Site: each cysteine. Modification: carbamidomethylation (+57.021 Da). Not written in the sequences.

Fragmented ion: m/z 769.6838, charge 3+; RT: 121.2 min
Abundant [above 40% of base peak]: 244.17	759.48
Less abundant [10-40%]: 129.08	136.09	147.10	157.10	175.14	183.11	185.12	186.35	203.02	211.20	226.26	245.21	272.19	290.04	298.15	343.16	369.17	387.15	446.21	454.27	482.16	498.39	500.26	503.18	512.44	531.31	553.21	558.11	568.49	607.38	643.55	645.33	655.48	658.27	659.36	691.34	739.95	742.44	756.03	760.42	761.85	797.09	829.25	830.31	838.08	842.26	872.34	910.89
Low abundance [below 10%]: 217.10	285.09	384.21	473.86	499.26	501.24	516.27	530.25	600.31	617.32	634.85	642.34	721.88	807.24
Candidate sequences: {"SDSPLYQTFS(ph)NDINSQSVPK": 0.90, "SDSPLYQT(ph)FSNDINSQSVPK": 0.05}
Mods: phosphorylation on S10
Chemical formula: C96H148N25O39P
Theoretical neutral mass: 2306.0104 Da
Mass error: +8.3 ppm
Matched intensity: 41%
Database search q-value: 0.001
Protein: Uncharacterized protein YPR084W (YPR084W, Q06821)
Fragment matches (top candidate): y1-H2O 129.08; imm. Y 136.09; y1 147.10; b2-H2O 185.12; b2 203.02; y2 244.17; b3 290.04; y3 343.16; b4-H2O 369.17; b4 387.15; b5-H2O 482.16; b5 500.26; y11++ 634.85; y6 645.33; y7 759.48; y7 iso1 760.42; y8 872.34

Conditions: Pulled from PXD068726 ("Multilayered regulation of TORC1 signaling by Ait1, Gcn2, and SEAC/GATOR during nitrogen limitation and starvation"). Species sampled: Saccharomyces cerevisiae. Enzyme: trypsin. The mass spectrometer was Orbitrap Fusion Lumos. Fragment tolerance: 0.5 m/z.